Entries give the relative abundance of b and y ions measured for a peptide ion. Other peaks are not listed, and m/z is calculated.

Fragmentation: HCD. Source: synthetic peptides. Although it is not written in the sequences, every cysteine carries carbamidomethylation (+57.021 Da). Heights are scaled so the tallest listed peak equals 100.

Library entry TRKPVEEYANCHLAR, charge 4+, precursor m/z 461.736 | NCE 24
175.119[14%] (y_1)
242.156[10%] (b_4²⁺)
246.156[49%] (y_2)
248.653[23%] (y_4²⁺)
258.156[10%] (b_2)
291.690[50%] (b_5²⁺)
328.668[23%] (y_5²⁺)
335.496[4%] (y_8³⁺)
356.211[31%] (b_6²⁺)
359.240[100%] (y_3)
385.690[26%] (y_6²⁺)
386.251[23%] (b_3)
396.872[3%] (b_10³⁺)
420.732[29%] (b_7²⁺)
421.208[53%] (y_7²⁺)
486.898[87%] (y_12³⁺)
495.902[57%] (b_12³⁺)
496.299[46%] (y_4)
502.264[25%] (b_8²⁺)
502.740[95%] (y_8²⁺)
529.596[6%] (y_13³⁺)
533.596[15%] (b_13³⁺)
537.783[22%] (b_9²⁺)
567.261[77%] (y_9²⁺)
582.372[18%] (b_5)
594.804[32%] (b_10²⁺)
631.783[74%] (y_10²⁺)
656.330[13%] (y_5)
674.819[27%] (b_11²⁺)
743.349[6%] (b_12²⁺)
770.373[11%] (y_6)
841.410[8%] (y_7)

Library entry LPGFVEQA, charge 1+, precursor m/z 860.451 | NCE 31
211.144[31%] (b_2)
218.114[29%] (y_2)
268.166[24%] (b_3)
415.234[81%] (b_4)
514.302[70%] (b_5)
643.345[51%] (b_6)
747.367[100%] (y_7)
771.404[29%] (b_7)

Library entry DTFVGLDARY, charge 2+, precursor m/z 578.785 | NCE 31
182.081[4%] (y_1)
217.082[14%] (b_2)
338.182[2%] (y_2)
364.150[20%] (b_3)
397.214[1%] (y_7²⁺)
409.219[33%] (y_3)
463.219[3%] (b_4)
520.240[2%] (b_5)
524.246[12%] (y_4)
637.330[9%] (y_5)
694.352[100%] (y_6)
793.420[34%] (y_7)
940.489[10%] (y_8)

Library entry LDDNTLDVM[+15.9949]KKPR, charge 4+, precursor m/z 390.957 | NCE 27
175.119[10%] (y_1)
229.118[7%] (b_2)
264.684[1%] (y_4²⁺)
272.172[14%] (y_2)
334.864[3%] (y_8³⁺)
338.202[15%] (y_5²⁺)
344.145[6%] (b_3)
387.736[23%] (y_6²⁺)
400.267[11%] (y_3)
406.561[24%] (y_10³⁺)
444.903[70%] (y_11³⁺)
445.250[100%] (y_7²⁺)
458.188[6%] (b_4)
483.245[21%] (y_12³⁺)
501.792[50%] (y_8²⁺)
528.362[13%] (y_4)
552.316[62%] (y_9²⁺)
559.236[14%] (b_5)
609.337[100%] (y_10²⁺)
666.851[27%] (y_11²⁺)
675.397[5%] (y_5)
889.492[5%] (y_7)
1002.576[4%] (y_8)

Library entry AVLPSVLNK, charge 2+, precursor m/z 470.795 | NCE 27
171.113[61%] (b_2)
261.156[5%] (y_2)
284.197[15%] (b_3)
329.200[51%] (y_6²⁺)
374.240[5%] (y_3)
385.742[42%] (y_7²⁺)
473.308[3%] (y_4)
560.340[9%] (y_5)
657.393[100%] (y_6)
770.477[26%] (y_7)

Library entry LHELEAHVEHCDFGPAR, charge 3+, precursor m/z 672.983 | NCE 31
175.119[9%] (y_1)
251.150[63%] (b_2)
380.193[24%] (b_3)
400.230[6%] (y_4)
415.711[7%] (b_7²⁺)
465.246[1%] (b_8²⁺)
480.211[14%] (y_8²⁺)
493.277[3%] (b_4)
529.767[7%] (b_9²⁺)
544.733[3%] (y_9²⁺)
547.299[27%] (y_5)
594.267[9%] (y_10²⁺)
598.296[3%] (b_10²⁺)
622.320[4%] (b_5)
662.326[10%] (y_6)
662.796[18%] (y_11²⁺)
693.357[5%] (b_6)
698.315[22%] (y_12²⁺)
735.825[4%] (b_12²⁺)
762.836[17%] (y_13²⁺)
809.359[1%] (b_13²⁺)
819.378[44%] (y_14²⁺)
822.356[19%] (y_7)
830.416[5%] (b_7)
883.899[100%] (y_15²⁺)
929.484[3%] (b_8)
952.429[5%] (y_16²⁺)
959.415[18%] (y_8)
1058.526[4%] (b_9)
1088.458[24%] (y_9)
1187.526[11%] (y_10)
1324.585[2%] (y_11)

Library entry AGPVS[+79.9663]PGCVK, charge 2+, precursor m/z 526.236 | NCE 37
129.066[10%] (b_2)
147.113[39%] (y_1)
226.119[18%] (b_3)
246.181[12%] (y_2)
280.647[4%] (y_5²⁺)
325.187[3%] (b_4)
406.212[19%] (y_3)
462.206[30%] (y_8²⁺)
463.233[19%] (y_4)
490.717[4%] (y_9²⁺)
560.286[100%] (y_5)
727.284[21%] (y_6)
826.353[8%] (y_7)

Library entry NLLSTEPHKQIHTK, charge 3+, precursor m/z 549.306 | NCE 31
147.113[2%] (y_1)
228.134[24%] (b_2)
248.160[7%] (y_2)
341.218[10%] (b_3)
385.219[5%] (y_3)
446.262[3%] (y_7²⁺)
494.788[23%] (y_8²⁺)
498.303[2%] (y_4)
559.309[1%] (y_9²⁺)
609.833[10%] (y_10²⁺)
626.362[4%] (y_5)
653.349[66%] (y_11²⁺)
709.891[100%] (y_12²⁺)
754.457[4%] (y_6)
766.433[4%] (y_13²⁺)
891.516[1%] (y_7)
988.569[11%] (y_8)

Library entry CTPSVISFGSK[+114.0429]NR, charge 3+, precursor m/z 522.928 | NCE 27
175.119[6%] (y_1)
262.086[33%] (b_2)
266.154[15%] (y_3²⁺)
289.162[7%] (y_2)
309.670[7%] (y_4²⁺)
338.180[9%] (y_5²⁺)
411.714[15%] (y_6²⁺)
455.230[8%] (y_7²⁺)
511.773[6%] (y_8²⁺)
531.300[10%] (y_3)
545.239[12%] (b_5)
561.307[4%] (y_9²⁺)
618.332[24%] (y_4)
653.349[100%] (y_11²⁺)
658.323[10%] (b_6)
675.353[84%] (y_5)
745.355[7%] (b_7)
822.422[35%] (y_6)
892.423[4%] (b_8)
909.454[66%] (y_7)
1022.538[19%] (y_8)
1208.638[6%] (y_10)

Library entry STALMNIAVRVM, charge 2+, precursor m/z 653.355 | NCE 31
150.058[6%] (y_1)
189.087[12%] (b_2)
249.127[9%] (y_2)
260.124[49%] (b_3)
373.208[32%] (b_4)
405.228[47%] (y_3)
504.296[24%] (y_4)
529.295[5%] (b_10²⁺)
575.333[92%] (y_5)
618.292[3%] (b_6)
688.417[39%] (y_6)
731.376[8%] (b_7)
802.460[100%] (y_7)
901.481[3%] (b_9)
933.501[98%] (y_8)
1046.585[31%] (y_9)
1057.582[12%] (b_10)
1117.622[20%] (y_10)
1156.651[3%] (b_11)

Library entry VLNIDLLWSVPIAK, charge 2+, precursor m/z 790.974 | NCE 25
147.113[38%] (y_1)
213.160[38%] (b_2)
327.203[62%] (b_3)
428.287[100%] (y_4)
614.387[62%] (y_6)
668.398[25%] (b_6)
800.466[100%] (y_7)
913.551[62%] (y_8)
1026.635[12%] (y_9)
1141.662[75%] (y_10)
1254.746[12%] (y_11)

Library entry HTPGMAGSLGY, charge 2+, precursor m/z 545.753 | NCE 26
182.081[66%] (y_1)
239.103[100%] (y_2)
298.136[4%] (b_6²⁺)
326.647[4%] (b_7²⁺)
352.187[14%] (y_3)
370.163[18%] (b_8²⁺)
426.705[6%] (b_9²⁺)
439.219[2%] (y_4)
455.216[13%] (b_10²⁺)
496.240[4%] (y_5)
524.229[10%] (b_5)
567.277[5%] (y_6)
595.266[9%] (b_6)
652.287[10%] (b_7)
739.319[46%] (b_8)
852.392[49%] (y_9)
909.425[38%] (b_10)